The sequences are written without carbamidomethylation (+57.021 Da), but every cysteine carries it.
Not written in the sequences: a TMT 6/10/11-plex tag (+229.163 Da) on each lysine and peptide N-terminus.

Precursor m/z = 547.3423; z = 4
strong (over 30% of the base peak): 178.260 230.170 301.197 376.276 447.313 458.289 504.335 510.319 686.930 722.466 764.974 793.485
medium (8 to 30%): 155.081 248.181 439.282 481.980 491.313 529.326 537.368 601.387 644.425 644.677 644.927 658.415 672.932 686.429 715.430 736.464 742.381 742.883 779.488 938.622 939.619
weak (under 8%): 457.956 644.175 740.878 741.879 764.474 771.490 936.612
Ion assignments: 376.276 -> y1, 447.313 -> y2, 504.335 -> y3, 601.387 -> y4, 301.197 -> y4^2, 658.415 -> y5, 715.430 -> y6, 537.368 -> b3^2, 439.282 -> b7^3, 686.930 -> b8^2, 458.289 -> b8^3, 736.464 -> b9^2, 491.313 -> b9^3, 764.974 -> b10^2, 510.319 -> b10^3, 793.485 -> b11^2, 529.326 -> b11^3, 155.081 -> internal GP, 230.170 -> whole tag
Candidate sequences:
* KKEAGGGGVGGPGAK - very strong, 99%
Modifications: only the fixed ones
Share of listed intensity explained: 68%
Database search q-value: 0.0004
From protein: Plasminogen activator inhibitor 1 RNA-binding protein isoform X2 (Serbp1, A0A8C2MCV4)
Protein positions: 38-52
Species: Cricetulus griseus

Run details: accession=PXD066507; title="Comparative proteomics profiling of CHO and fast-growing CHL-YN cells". The sample under study is from Cricetulus griseus. Experimental condition: tmt channels: CHO-K1-IgG cells, CHL-YN-IgG cells, lung tissue (triplicates); fraction: 23. Enzyme: trypsin. These are HCD spectra acquired on Orbitrap Fusion Lumos.